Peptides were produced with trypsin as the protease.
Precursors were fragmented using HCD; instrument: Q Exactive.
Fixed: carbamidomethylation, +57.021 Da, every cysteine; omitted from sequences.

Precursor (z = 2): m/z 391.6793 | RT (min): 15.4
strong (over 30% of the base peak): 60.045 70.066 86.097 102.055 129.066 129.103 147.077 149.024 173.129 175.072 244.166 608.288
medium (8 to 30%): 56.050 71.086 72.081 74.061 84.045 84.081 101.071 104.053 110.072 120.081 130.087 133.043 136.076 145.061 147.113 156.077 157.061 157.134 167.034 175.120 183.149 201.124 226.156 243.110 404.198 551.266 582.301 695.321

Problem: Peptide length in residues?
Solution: Residues: 7.

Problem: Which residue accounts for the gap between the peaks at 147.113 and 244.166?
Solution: Observed 97.053, residue mass 97.053, matched to proline (P).

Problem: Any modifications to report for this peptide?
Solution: Nope.

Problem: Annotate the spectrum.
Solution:
  147.113 y1 +K
  244.166 y2 +P
  404.198 y3 +C
  551.266 y4 +F
  608.288 y5 +G
  695.321 y6 +S
  175.072 b2 +SS
  129.103 y1-H2O
  130.087 y1-NH3
  226.156 y2-H2O
  157.061 b2-H2O
  60.045 a1
  147.077 a2
  145.061 internal SG
  70.066 immonium P
  84.081 immonium K-NH3
  120.081 immonium F
  133.043 immonium C(cam)

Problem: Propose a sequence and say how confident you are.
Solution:
- SSGFCPK (confidence 0.99)

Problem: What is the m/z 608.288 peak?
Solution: The m/z 608.288 peak is y5, meaning the last 5 residues (GFCPK), charge 1+.